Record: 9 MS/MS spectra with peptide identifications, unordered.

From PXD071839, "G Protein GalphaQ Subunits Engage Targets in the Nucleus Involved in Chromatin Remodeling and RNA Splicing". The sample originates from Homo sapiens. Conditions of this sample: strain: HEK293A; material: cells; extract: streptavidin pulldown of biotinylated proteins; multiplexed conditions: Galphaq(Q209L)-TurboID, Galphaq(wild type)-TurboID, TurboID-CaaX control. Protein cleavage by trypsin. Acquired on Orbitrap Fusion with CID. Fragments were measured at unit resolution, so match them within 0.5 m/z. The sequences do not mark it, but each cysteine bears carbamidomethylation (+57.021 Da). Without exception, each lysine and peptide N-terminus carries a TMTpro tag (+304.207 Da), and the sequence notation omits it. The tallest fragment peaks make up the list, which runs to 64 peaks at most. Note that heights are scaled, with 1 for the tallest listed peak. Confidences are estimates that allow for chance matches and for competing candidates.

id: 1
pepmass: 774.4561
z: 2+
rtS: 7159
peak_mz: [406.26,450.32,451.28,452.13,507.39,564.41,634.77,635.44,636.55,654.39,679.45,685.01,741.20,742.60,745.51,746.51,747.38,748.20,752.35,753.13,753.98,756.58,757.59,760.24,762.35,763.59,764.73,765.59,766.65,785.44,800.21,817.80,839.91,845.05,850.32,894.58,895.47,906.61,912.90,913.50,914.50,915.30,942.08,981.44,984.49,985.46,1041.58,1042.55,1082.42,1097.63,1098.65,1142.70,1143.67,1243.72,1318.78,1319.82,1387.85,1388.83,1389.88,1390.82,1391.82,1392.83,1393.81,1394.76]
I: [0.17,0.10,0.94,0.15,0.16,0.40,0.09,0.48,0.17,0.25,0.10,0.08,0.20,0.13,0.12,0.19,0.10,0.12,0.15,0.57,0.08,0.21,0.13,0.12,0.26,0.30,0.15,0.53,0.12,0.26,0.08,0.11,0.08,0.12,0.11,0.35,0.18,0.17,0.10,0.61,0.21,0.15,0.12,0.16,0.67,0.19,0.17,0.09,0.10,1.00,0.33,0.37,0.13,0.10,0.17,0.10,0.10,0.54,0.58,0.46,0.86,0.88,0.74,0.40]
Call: TTFMQAIK (near certain)
Molecular formula: C58[13C]14H120N12[15N]4O18S
Precursor mass error: -4.0 ppm
Cleavages seen: 7 of 7
From protein: Protein diaphanous homolog 3 (DIAPH3, Q9NSV4)
Organism: Homo sapiens
Precursor neutral mass: 1546.898 Da
Peak labels:
406.26	b1
451.28	y1
452.13	y1+i
507.39	b2
564.41	y2
635.44	y3
636.55	y3+i
654.39	b3
746.51	y4-NH3
747.38	y4-NH3+i
763.59	y4
764.73	y4+i
765.59	prec-H2O^2
785.44	b4
894.58	y5
913.50	b5
914.50	b5+i
984.49	b6
985.46	b6+i
1041.58	y6
1042.55	y6+i
1097.63	b7
1098.65	b7+i
1142.70	y7
1143.67	y7+i

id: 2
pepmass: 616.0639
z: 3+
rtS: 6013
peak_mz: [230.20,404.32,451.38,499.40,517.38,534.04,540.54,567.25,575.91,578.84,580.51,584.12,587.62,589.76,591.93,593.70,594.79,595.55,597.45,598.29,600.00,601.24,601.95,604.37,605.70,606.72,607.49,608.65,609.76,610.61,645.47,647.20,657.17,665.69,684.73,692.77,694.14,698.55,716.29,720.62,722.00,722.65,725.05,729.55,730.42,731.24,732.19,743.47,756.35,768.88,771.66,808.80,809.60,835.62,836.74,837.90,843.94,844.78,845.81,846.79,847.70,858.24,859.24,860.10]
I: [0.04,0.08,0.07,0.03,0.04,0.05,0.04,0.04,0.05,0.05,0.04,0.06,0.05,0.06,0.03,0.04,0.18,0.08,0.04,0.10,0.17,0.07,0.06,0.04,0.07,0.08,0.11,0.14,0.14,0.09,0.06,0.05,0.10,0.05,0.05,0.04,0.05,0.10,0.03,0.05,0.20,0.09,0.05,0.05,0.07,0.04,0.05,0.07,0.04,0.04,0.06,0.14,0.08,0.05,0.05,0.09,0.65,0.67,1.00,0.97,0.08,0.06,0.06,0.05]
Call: VLQGFNKK (very likely)
Molecular formula: C67[13C]21H147N15[15N]6O20
Precursor mass error: +2.2 ppm
Cleavages seen: 4 of 7
From protein: Golgi-associated PDZ and coiled-coil motif-containing protein (GOPC, Q9HD26)
Organism: Homo sapiens
Precursor neutral mass: 1845.170 Da
Peak labels:
404.32	b1
451.38	y1
517.38	b2
645.47	b3
698.55	b7^2
722.00	y7^2

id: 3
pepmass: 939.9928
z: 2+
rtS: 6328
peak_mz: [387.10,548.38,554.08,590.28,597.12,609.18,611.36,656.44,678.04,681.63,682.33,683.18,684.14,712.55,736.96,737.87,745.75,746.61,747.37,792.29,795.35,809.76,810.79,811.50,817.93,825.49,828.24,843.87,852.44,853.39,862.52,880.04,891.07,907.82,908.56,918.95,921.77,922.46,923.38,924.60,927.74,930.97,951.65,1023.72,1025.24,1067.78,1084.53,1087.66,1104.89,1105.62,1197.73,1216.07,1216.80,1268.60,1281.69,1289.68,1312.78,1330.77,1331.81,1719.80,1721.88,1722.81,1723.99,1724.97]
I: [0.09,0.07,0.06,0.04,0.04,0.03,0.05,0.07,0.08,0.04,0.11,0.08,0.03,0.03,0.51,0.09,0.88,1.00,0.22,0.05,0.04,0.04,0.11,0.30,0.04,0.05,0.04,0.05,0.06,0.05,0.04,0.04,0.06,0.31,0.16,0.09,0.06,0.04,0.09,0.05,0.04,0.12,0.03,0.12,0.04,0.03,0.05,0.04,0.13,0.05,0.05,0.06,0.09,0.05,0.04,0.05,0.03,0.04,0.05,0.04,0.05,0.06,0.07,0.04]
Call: VADSDYEAICK (very likely)
Molecular formula: C69[13C]14H133N15[15N]4O27S
Precursor mass error: +1.1 ppm
Cleavages seen: 4 of 10
Precursor neutral mass: 1877.971 Da
Peak labels:
590.28	b3
611.36	y2
792.29	b5
795.35	y4
930.97	prec-H2O^2
1084.53	b7
1087.66	y6
1268.60	b9
1289.68	y8

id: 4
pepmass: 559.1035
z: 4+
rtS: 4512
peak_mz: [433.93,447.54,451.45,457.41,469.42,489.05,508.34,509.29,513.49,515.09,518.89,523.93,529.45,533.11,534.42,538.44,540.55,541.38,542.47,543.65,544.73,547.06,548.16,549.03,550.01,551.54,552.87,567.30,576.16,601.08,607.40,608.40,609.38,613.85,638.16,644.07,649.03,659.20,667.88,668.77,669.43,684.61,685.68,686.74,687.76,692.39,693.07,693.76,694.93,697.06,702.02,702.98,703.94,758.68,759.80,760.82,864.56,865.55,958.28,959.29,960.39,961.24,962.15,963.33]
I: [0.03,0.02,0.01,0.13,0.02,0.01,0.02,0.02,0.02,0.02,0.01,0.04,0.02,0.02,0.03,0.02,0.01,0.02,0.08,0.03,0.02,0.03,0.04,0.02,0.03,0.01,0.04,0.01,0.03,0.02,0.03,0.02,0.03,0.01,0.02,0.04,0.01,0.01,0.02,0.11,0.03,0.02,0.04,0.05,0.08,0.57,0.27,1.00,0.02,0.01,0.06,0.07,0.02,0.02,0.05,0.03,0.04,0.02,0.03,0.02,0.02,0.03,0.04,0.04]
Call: KEAKPSATGK (very likely)
Molecular formula: C75[13C]28H177N17[15N]8O27
Precursor mass error: -4.4 ppm
Cleavages seen: 3 of 9
From protein: G2/mitotic-specific cyclin-B1 (CCNB1, P14635)
Organism: Homo sapiens
Precursor neutral mass: 2232.385 Da
Peak labels:
508.34	y2
609.38	y3
864.56	y6
865.55	y6+i

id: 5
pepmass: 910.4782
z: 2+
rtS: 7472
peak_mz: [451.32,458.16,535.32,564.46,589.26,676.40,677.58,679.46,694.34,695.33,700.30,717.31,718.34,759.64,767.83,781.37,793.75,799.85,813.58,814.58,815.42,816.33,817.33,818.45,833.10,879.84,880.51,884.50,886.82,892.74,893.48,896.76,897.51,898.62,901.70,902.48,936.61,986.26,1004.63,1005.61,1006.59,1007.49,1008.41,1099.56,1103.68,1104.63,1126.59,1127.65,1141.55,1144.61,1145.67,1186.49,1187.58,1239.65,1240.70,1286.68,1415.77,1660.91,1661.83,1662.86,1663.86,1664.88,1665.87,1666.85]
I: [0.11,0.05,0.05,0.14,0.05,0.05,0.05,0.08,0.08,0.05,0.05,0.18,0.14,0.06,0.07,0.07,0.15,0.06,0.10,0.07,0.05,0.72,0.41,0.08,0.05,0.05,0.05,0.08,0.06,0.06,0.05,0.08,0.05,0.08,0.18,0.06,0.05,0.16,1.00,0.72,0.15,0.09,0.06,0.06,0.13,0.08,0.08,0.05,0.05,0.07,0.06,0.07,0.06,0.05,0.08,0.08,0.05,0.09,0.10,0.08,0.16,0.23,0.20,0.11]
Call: TEVSYLEIYNER (very likely)
Molecular formula: C75[13C]7H127N17[15N]2O27
Precursor mass error: +5.2 ppm
Cleavages seen: 6 of 11
From protein: Kinesin-like protein KIF16B (KIF16B, Q96L93)
Organism: Homo sapiens
Precursor neutral mass: 1818.942 Da
Peak labels:
535.32	b2
676.40	y5-H2O
694.34	y5
884.50	b5
901.70	prec-H2O^2
936.61	y7
1099.56	y8
1126.59	b7
1127.65	b7+i
1186.49	y9
1187.58	y9+i
1239.65	b8

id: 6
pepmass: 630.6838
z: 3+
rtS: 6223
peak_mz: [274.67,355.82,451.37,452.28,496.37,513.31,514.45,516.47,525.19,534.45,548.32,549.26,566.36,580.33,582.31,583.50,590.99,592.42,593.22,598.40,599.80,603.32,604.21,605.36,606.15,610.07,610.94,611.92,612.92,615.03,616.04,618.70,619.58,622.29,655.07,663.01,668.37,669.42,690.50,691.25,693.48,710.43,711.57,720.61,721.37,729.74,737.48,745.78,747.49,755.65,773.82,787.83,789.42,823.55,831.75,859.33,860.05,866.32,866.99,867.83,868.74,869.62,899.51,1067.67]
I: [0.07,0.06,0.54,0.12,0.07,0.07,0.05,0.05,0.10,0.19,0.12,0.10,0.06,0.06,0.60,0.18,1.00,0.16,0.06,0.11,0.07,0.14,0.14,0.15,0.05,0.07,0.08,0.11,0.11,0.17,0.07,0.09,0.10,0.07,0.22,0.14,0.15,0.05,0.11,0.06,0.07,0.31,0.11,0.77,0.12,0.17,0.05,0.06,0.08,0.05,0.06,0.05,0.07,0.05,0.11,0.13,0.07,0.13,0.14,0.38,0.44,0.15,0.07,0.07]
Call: EYASSGPALQMK (near certain)
Molecular formula: C71[13C]14H138N16[15N]4O25S
Precursor mass error: +4.3 ppm
Cleavages seen: 6 of 11
From protein: Ankyrin repeat domain-containing protein 26 (ANKRD26, Q9UPS8)
Organism: Homo sapiens
Precursor neutral mass: 1889.030 Da
Peak labels:
355.82	y3^2
451.37	y1
452.28	y1+i
496.37	y6^2
525.19	y7^2 or b8-H2O^2
534.45	b8^2
582.31	y2
583.50	y2+i
590.99	b9^2
611.92	y9^2
655.07	b10^2
668.37	b3
669.42	b3+i
693.48	y3-NH3
710.43	y3
711.57	y3+i
720.61	b11^2
737.48	b4-H2O
823.55	y4
899.51	b6
1067.67	b8

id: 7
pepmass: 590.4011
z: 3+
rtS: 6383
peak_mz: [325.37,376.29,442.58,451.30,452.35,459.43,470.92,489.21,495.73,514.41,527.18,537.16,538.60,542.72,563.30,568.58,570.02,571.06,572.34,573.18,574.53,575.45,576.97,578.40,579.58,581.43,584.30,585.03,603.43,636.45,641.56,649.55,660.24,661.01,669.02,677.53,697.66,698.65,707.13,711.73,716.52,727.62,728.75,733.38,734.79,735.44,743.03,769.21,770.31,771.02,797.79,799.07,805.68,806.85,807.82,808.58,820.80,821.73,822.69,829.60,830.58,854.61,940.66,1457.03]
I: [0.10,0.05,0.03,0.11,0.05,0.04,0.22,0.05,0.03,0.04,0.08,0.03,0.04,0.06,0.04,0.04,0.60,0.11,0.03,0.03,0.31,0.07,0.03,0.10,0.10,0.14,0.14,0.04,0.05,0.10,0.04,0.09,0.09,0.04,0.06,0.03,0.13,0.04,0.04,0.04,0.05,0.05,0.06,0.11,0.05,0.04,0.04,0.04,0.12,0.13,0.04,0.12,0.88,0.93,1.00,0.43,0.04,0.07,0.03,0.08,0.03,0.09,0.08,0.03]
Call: ALNLIGKK (very likely)
Molecular formula: C63[13C]21H148N14[15N]6O19
Precursor mass error: +3.3 ppm
Cleavages seen: 6 of 7
From protein: A-kinase anchor protein 1, mitochondrial (AKAP1, Q92667)
Organism: Homo sapiens
Precursor neutral mass: 1768.181 Da
Peak labels:
376.29	b1
451.30	y1
470.92	y3^2
489.21	b2
584.30	y5^2
603.43	b3
660.24	b7^2
697.66	y7^2
716.52	b4
829.60	b5
830.58	b5+i
940.66	y3

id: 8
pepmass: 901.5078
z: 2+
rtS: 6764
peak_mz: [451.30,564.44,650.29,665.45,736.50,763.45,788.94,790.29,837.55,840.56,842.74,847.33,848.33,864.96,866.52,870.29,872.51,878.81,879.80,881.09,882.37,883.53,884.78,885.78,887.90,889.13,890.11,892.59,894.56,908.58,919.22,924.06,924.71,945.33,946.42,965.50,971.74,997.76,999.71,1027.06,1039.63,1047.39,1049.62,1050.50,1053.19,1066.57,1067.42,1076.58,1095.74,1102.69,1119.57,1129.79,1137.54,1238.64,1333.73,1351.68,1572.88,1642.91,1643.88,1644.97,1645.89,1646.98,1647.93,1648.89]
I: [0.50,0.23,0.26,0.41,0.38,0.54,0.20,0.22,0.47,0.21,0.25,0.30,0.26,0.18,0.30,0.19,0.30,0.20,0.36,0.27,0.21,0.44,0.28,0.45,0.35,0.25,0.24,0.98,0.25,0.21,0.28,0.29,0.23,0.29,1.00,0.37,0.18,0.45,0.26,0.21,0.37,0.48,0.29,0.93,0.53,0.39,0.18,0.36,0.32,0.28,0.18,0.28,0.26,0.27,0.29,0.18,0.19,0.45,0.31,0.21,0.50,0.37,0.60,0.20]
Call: GCQLMATATLK (near certain)
Molecular formula: C65[13C]14H138N16[15N]4O22S2
Precursor mass error: -4.2 ppm
Cleavages seen: 8 of 10
From protein: Serine/threonine-protein kinase MRCK beta (CDC42BPB, Q9Y5S2)
Organism: Homo sapiens
Precursor neutral mass: 1801.001 Da
Peak labels:
451.30	y1
564.44	y2
650.29	b3
665.45	y3
736.50	y4
763.45	b4
837.55	y5
866.52	a5
892.59	prec-H2O^2
894.56	b5
908.58	y6
965.50	b6
1039.63	y7
1049.62	b7-NH3
1066.57	b7
1067.42	b7+i
1119.57	b8-H2O
1137.54	b8
1238.64	b9
1333.73	b10-H2O
1351.68	b10

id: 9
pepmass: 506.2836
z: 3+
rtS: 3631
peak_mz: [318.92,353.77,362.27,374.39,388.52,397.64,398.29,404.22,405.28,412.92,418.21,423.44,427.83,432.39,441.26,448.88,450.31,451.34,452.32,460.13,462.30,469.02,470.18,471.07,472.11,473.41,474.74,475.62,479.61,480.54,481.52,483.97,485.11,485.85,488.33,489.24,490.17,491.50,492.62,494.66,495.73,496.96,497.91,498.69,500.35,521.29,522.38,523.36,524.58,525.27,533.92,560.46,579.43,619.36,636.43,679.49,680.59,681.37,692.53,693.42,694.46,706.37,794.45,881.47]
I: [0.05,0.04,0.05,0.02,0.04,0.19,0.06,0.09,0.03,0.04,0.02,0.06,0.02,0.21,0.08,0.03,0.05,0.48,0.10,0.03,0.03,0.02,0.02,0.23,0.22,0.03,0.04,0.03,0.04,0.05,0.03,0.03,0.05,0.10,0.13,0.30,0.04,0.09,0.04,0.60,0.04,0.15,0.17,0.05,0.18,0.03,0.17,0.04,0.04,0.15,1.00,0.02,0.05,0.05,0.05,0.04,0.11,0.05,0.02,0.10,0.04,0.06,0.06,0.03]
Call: ASTETSNAK (near certain)
Molecular formula: C51[13C]14H111N13[15N]4O23
Precursor mass error: -6.6 ppm
Cleavages seen: 5 of 8
From protein: Biorientation of chromosomes in cell division protein 1-like 1 (BOD1L1, Q8NFC6)
Organism: Homo sapiens
Precursor neutral mass: 1515.829 Da
Peak labels:
397.64	b5^2
432.39	b6-H2O^2
441.26	b6^2
451.34	y1
452.32	y1+i
489.24	b7-H2O^2
500.35	prec-H2O^3
522.38	y2
523.36	y2+i
533.92	b8^2
636.43	y3
693.42	b4
694.46	b4+i
794.45	b5
881.47	b6